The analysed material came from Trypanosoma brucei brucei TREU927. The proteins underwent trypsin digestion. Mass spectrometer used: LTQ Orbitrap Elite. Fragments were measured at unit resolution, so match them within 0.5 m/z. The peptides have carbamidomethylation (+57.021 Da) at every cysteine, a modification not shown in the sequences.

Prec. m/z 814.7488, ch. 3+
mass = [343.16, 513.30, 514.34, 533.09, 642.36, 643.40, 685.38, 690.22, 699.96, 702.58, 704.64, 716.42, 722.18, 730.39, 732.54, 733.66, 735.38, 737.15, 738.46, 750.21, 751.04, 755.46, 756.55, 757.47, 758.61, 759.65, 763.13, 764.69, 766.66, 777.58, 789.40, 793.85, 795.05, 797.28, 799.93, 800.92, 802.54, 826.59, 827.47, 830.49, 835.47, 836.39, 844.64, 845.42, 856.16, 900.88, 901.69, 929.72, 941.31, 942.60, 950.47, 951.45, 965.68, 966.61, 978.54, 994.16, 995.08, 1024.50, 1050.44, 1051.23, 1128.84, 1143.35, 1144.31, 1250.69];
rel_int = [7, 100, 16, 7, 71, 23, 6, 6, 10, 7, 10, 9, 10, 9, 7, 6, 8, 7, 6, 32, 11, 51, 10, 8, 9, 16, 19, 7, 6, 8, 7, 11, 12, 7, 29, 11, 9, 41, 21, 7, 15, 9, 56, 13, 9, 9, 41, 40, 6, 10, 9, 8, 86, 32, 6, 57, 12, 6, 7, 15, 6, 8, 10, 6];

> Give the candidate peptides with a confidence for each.
GVWIEFDMHPAFSVALEPQLR
Certainty: almost certain
Other candidates: none close

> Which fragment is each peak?
513.30 (y4), 642.36 (y5), 755.46 (y6), 826.59 (y7), 856.16 (y15 2+), 929.72 (y16 2+), 994.16 (y17 2+), 1050.44 (y18 2+), 343.16 (b3), 732.54 (b6), 978.54 (b8), 759.65 (b13 2+), 844.64 (b15 2+), 900.88 (b16 2+), 965.68 (b17 2+), 738.46 (y6-NH3), 789.40 (y14-H2O 2+), 799.93 (b14-H2O 2+), 835.47 (b15-H2O 2+), 950.47 (a8), 514.34 (y4 isotope), 643.40 (y5 isotope), 756.55 (y6 isotope), 827.47 (y7 isotope)

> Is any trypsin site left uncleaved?
Missed sites: 0.

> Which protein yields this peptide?
Uncharacterized protein (Tb06.4M18.330, Q584U8), residues 64 to 84.

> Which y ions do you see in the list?
y4, y5, y6, y7, y15, y16, y17 and y18.

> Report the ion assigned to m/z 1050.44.
m/z 1050.44 is due to y18 2+, that is, the last 18 residues (IEFDMHPAFSVALEPQLR), charge 2+.